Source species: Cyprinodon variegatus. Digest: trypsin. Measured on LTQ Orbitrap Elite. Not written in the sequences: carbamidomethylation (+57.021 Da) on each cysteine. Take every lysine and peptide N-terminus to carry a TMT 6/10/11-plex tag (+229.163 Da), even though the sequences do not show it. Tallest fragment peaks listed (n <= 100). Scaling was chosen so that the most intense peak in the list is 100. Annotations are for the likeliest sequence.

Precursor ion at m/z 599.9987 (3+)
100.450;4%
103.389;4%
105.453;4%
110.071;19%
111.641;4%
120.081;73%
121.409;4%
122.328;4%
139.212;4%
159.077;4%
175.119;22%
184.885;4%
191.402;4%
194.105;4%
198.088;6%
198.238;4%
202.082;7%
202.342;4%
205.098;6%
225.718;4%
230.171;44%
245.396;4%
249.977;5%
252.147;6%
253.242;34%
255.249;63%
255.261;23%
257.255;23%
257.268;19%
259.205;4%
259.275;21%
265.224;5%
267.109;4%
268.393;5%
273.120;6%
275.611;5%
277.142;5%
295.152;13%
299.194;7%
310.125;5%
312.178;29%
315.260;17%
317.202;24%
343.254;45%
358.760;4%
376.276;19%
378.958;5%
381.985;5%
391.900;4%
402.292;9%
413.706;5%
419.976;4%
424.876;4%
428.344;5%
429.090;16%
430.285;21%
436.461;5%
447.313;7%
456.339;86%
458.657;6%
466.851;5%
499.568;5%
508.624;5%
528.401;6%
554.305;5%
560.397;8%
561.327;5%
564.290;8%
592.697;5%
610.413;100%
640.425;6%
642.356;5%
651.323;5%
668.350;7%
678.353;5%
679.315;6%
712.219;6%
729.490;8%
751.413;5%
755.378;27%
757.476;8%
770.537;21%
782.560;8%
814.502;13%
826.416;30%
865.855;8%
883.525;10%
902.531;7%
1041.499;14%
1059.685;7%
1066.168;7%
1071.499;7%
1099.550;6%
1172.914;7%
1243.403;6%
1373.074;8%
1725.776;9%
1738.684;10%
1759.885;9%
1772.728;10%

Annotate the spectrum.
* 175.12 = y1 +R
* 312.18 = y2 +H
* 554.31 = y4 +LE
* 668.35 = y5 +N
* 755.38 = y6 +S
* 826.42 = y7 +A
* 1041.50 = y10 +GSA
* 343.25 = b1 +L
* 456.34 = b2 +L
* 610.41 = b4 +PG
* 757.48 = b5 +F
* 814.50 = b6 +G
* 295.15 = y2-NH3
* 651.32 = y5-NH3
* 883.53 = b7-H2O
* 315.26 = a1
* 428.34 = a2
* 729.49 = a5
* 159.08 = SA internal
* 202.08 = SN internal
* 205.10 = GF internal
* 267.11 = EH internal
* 273.12 = ASN internal
* 110.07 = immonium H
* 120.08 = immonium F
* 230.17 = cleaved tag

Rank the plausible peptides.
LLPGFGSAASNLEHR - near certain

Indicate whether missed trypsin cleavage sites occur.
Missed cleavages: none.

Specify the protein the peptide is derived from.
Vitellogenin 5 (A0A3Q2GA16), residues 493 to 507.